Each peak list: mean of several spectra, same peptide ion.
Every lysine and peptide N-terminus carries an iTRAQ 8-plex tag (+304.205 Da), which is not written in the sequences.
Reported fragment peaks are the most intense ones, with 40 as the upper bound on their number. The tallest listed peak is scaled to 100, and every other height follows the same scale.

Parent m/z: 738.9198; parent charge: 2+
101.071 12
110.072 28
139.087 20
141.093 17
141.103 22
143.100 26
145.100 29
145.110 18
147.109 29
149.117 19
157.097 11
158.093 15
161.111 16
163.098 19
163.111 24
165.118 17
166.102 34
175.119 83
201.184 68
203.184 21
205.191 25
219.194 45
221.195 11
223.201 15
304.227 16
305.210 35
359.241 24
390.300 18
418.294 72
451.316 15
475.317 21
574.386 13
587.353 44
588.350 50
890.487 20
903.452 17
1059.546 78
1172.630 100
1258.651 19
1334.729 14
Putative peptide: LGVSNDVELAR (very strong)
PTMs: only the fixed ones | Calculated mass: 1475.8251 Da | Explained intensity: 37% | Bonds covered: 6 of 10 | From protein: Transcriptional regulatory protein UhpA (uhpA, P0AGA6) | Order taken from the database: S4-D6, V7-E8, L9-A10
Assignments: 175.119 (y_1) | 1059.546 (y_10) | 418.294 (b_1) | 587.353 (y_5) | 305.210 (cleaved tag) | 359.241 (y_3) | 475.317 (b_2) | 890.487 (b_6) | 390.300 (a_1) | 903.452 (y_8) | 158.093 (y_1-17) | 574.386 (b_3)

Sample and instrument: The sample comes from Escherichia coli. Fragmentation: HCD.